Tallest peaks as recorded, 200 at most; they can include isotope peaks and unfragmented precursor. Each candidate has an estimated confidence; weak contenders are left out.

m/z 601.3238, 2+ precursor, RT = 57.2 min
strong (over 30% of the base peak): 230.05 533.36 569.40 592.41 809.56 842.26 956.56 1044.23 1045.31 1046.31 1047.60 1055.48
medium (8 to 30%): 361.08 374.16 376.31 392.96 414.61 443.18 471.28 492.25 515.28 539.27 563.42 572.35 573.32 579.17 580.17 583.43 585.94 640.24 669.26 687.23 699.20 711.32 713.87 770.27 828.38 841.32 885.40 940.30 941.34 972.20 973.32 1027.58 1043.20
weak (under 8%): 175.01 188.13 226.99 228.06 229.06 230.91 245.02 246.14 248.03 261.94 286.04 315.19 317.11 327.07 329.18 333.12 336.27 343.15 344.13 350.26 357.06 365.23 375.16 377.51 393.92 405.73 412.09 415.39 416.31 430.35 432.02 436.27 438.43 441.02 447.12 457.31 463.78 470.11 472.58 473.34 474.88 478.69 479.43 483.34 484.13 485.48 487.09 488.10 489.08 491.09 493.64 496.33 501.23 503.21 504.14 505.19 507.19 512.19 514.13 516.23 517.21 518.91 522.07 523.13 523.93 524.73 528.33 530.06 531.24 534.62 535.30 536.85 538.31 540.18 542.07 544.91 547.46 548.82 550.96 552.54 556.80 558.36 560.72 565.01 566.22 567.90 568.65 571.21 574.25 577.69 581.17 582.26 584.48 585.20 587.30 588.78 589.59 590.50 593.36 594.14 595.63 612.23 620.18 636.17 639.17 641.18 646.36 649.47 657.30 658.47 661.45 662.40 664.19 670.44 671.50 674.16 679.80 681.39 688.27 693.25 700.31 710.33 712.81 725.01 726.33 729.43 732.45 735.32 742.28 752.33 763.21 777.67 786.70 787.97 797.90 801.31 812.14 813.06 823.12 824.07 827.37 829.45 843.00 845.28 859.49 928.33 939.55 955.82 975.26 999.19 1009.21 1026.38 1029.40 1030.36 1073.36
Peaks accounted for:
592.41	precursor-H2O++
809.56	y7
533.36	y5
669.26	b3
841.32	b5
1027.58	b7
940.30	b6
515.28	y5-H2O
361.08	y3
770.27	b4
941.34	b6 13C
365.23	a1
670.44	b3 13C
175.01	y1
Suggested sequence: (tmt)-YFETAVSR
Reliability: 0.99
Alternative assignments: nothing close
Modified residues: a TMT 6/10/11-plex tag on the N-terminus
Formula: C52[13C]4H85N12[15N]O16
Error: -0.9 ppm
Intensity explained: 20%
Cleavages seen: 6 of 7
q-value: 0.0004
Measured neutral mass: 1200.633 Da

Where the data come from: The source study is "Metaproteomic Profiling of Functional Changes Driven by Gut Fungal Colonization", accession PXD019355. Organism(s): Mus musculus. Recorded for this sample: material: jejunal tissue. Proteins were cut into peptides with trypsin. Peptides were fragmented with CID and the spectra were recorded on Orbitrap Fusion Lumos. Fragment tolerance: 0.5 m/z.